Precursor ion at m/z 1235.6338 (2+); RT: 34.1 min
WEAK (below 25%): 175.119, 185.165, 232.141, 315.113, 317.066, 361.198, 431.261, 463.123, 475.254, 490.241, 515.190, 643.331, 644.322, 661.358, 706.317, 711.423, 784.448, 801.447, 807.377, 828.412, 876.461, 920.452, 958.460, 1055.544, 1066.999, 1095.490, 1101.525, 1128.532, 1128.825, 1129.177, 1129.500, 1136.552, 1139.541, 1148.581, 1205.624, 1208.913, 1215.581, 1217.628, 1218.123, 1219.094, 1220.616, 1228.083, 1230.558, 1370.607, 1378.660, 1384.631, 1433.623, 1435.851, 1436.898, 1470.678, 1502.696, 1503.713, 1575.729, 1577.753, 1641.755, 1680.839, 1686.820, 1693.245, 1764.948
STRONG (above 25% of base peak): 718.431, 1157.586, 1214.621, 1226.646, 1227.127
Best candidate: GPFQVVRPPLRQPYESEEWR
Estimated confidence: 90%
Calculated monoisotopic mass: 2469.2553 Da | Matched intensity: 25% | Residues whose order the peaks leave open: G1-R7, P8-E15, S16-E17
Peak labels: precursor-NH3++ at 1227.127; y2 at 361.198; y1 at 175.119; y5 at 706.317; b7 at 784.448; b18++ at 1055.544; b19++ at 1148.581; y3 at 490.241; b15 at 1764.948; y13 at 1686.820

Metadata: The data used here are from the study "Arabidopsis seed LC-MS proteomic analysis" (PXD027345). The sample was obtained from Arabidopsis thaliana. The protease used was trypsin. The fragmentation method was HCD, and the measurements were made on Q Exactive HF.